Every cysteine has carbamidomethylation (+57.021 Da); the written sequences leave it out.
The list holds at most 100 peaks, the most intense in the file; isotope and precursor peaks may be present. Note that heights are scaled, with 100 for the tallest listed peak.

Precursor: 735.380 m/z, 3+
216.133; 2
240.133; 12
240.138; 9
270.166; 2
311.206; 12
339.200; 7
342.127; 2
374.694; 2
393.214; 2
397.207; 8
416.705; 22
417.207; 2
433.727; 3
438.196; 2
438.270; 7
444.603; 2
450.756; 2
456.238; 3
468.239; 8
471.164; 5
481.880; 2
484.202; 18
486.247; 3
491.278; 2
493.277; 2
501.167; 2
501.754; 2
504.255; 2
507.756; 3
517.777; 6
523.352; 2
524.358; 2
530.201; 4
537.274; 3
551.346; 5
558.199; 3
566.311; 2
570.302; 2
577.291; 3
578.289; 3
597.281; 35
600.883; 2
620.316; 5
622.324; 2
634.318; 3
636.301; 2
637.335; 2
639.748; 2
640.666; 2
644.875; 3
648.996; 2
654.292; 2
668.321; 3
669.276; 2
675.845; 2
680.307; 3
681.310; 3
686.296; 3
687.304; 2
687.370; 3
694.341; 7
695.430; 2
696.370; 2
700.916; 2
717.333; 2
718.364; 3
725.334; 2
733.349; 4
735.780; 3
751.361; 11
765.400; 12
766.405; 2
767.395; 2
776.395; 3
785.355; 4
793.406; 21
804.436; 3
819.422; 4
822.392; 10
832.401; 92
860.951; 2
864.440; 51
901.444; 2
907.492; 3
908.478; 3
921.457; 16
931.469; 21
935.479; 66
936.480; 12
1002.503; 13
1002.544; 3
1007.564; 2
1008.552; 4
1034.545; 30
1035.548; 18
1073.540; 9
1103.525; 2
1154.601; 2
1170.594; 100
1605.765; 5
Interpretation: IPEEQPVAAVPAAVPDEESKK
Confidence: fairly high, 90%
Next best: PIEEQPVAAVPAAVPDEESKK, very low, 10%
These differ by one swap of neighbours.
PTMs: none; Formula: C97H158N24O34; Bond coverage: 13 of 20; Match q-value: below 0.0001; Protein: Thioredoxin-related transmembrane protein 2 (TMX2, Q2TBU2); Taxon: Bos taurus; Precursor neutral mass: 2203.118 Da
Ion assignments (top candidate):
- 216.13: SK internal
- 240.13: PAA internal
- 339.20: PVAA internal
- 342.13: PDE internal
- 416.71: y7^2
- 417.21: y7^2 iso1
- 438.27: PVAAV internal
- 484.20: PEEQ internal
- 491.28: y4
- 501.75: y9^2
- 537.27: y10^2
- 558.20: PDEES internal
- 577.29: y11-17^2
- 597.28: b5
- 620.32: y5
- 622.32: y18^3
- 686.30: PDEESK internal
- 687.30: PDEESK internal iso1
- 694.34: b6
- 717.33: y6-18
- 793.41: b7
- 804.44: y16^2
- 832.40: y7
- 864.44: b8
- 931.47: y8
- 935.48: b9
- 936.48: b9 iso1
- 1002.50: y9
- 1034.55: b10
- 1035.55: b10 iso1
- 1073.54: y10
- 1170.59: y11

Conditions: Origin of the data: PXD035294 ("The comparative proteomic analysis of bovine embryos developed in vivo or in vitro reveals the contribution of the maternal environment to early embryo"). Taxon: Bos taurus. Conditions of this sample: material: pool of 4 embryos; time: 4-6 cell stage. The protein sample was treated with trypsin for digestion. Acquisition was done on timsTOF.